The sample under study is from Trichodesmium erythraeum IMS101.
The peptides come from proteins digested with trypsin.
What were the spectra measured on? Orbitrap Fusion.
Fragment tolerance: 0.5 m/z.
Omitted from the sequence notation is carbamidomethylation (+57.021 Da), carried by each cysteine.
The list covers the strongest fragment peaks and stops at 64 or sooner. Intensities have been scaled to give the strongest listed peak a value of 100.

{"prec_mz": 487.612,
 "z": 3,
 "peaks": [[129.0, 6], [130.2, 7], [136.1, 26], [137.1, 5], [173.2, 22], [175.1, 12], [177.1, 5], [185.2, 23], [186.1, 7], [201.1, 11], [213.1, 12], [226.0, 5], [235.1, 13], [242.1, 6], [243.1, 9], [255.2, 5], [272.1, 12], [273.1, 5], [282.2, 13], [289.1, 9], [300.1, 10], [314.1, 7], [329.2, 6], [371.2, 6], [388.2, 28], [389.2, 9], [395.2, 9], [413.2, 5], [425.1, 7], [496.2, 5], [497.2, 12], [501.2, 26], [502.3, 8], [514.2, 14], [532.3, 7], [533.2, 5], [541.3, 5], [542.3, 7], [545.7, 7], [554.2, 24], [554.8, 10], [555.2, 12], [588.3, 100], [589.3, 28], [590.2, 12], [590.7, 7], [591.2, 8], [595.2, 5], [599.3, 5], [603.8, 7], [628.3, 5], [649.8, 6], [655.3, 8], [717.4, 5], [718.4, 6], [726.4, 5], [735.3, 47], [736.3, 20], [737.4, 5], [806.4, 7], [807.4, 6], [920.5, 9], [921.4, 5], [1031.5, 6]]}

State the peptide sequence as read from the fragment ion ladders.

With m/z 487.612 and charge 3+, the precursor has a neutral mass of 1459.814 Da.

Series: y; read from: C-terminus; start: water plus a proton (19.018):
y1 175.1: +156.1 = R
y2 289.1: +114.0 = N
y3 388.2: +99.1 = V
y4 501.2: +113.0 = L/I
y5 588.3: +87.1 = S
y6 735.3: +147.0 = F
y7 806.4: +71.1 = A
y8 920.5: +114.1 = N
From the last y ion to the intact peptide (MH+): 540.3 = a gap that this step does not resolve

For the b series, read from the N-terminus and start from a proton (1.007):
b2 213.1: +212.1 = a gap, perhaps D + P, or L/I + V
b3 300.1: +87.0 = S
b4 413.2: +113.1 = L/I
b5 541.3: +128.1 = K/Q
b6 655.3: +114.0 = N
b7 726.4: +71.1 = A

Together the steps give <212.1>SL(K/Q)NAFSLVNR, with each open stretch written as its mass. Read L as L or I.

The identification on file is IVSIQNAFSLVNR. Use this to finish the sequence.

IV accounts for the 212.1 gap (calc. 212.152).
Whole peptide: calculated 1459.815 Da, measured 1459.814.

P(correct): 99%
Fragment matches: 175.1 = y_1; 289.1 = y_2; 388.2 = y_3; 501.2 = y_4; 588.3 = y_5; 735.3 = y_6; 806.4 = y_7; 920.5 = y_8; 213.1 = b_2; 300.1 = b_3; 413.2 = b_4; 541.3 = b_5; 655.3 = b_6; 726.4 = b_7; 371.2 = y_3-NH3; 717.4 = y_6-H2O; 718.4 = y_6-NH3; 1031.5 = y_9-NH3; 282.2 = b_3-H2O; 185.2 = a_2; 272.1 = y_2-NH3 or a_3; 389.2 = y_3+i; 502.3 = y_4+i; 589.3 = y_5+i; 736.3 = y_6+i; 921.4 = y_8+i